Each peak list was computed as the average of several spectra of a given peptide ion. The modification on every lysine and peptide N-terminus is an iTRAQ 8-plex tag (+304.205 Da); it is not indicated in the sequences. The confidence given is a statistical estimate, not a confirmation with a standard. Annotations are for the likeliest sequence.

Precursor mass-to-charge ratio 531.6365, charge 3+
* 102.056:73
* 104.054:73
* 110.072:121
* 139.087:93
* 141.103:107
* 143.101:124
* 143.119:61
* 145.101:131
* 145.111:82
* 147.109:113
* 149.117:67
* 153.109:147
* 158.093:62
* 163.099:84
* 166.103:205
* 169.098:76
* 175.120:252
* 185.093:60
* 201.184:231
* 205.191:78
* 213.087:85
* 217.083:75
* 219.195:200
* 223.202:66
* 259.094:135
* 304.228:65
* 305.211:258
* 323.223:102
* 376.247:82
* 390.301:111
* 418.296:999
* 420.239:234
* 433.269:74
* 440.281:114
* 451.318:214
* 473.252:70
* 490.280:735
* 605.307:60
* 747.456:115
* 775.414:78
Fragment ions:
175.120 y1 +R
490.280 y4 +PAF
605.307 y5 +D
775.414 y7 +GI
418.296 b1 +L
747.456 b4 +ITD
158.093 y1-17
473.252 y4-17
390.301 a1
141.103 int(PA-28)
169.098 int(PA)
185.093 int(DP-28)
213.087 int(DP)
217.083 int(TD)
305.211 intact tag
Possible identities:
#1 LITDAGIDPAFR, probability 0.99
Modifications: only the fixed ones; Share of listed intensity explained: 51%; Bond coverage: 6 of 11; Protein: Glucitol operon repressor (srlR, P15082); Species: Escherichia coli; Order taken from the database: I2-D4, G6-I7, P9-F11

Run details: The sample comes from Escherichia coli. The fragmentation method was HCD.